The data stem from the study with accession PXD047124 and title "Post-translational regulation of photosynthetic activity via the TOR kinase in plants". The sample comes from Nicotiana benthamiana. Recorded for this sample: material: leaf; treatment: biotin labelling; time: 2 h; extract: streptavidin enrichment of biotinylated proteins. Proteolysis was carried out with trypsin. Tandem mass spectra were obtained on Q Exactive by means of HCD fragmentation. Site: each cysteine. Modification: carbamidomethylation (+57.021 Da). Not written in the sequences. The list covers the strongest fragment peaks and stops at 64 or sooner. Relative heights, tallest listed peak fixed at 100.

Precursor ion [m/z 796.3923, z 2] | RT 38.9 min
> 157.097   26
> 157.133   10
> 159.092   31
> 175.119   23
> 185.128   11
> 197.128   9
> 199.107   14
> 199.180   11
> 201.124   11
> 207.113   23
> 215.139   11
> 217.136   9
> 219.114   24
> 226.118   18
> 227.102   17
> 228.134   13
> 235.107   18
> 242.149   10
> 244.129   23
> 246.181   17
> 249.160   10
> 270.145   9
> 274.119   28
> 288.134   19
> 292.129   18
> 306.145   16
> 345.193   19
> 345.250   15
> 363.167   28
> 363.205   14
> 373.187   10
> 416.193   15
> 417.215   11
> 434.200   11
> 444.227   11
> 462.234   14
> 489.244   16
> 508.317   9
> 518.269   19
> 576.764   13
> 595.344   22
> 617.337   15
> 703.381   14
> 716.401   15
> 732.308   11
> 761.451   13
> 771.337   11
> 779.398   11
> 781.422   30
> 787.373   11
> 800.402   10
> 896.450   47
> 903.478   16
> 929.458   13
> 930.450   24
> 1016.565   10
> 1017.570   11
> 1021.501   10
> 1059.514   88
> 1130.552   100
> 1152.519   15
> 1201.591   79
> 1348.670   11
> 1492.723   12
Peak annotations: 157.097 (b2), 159.092 (immonium W), 207.113 (internal SF-28), 219.114 (internal FA), 226.118 (b3-18), 235.107 (internal SF), 244.129 (b3), 246.181 (y2), 274.119 (internal WS), 288.134 (internal SFA-18), 292.129 (internal GSF), 306.145 (internal SFA), 345.250 (y3), 363.167 (internal GSFA), 373.187 (b4-18), 444.227 (b5-18), 462.234 (b5), 508.317 (y4), 595.344 (y5), 781.422 (y6), 896.450 (y7), 1059.514 (y8), 1130.552 (y9), 1201.591 (y10), 1492.723 (y13)
ID: VGSFAAYDWSYVVK - 99%
Modifications: none
Chemical formula: C77H106N16O21
Theoretical neutral mass: 1590.7718 Da
Bond coverage: 12 of 13
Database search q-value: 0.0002
Neutral mass: 1590.770 Da
Stretches of unproven order: V13-K14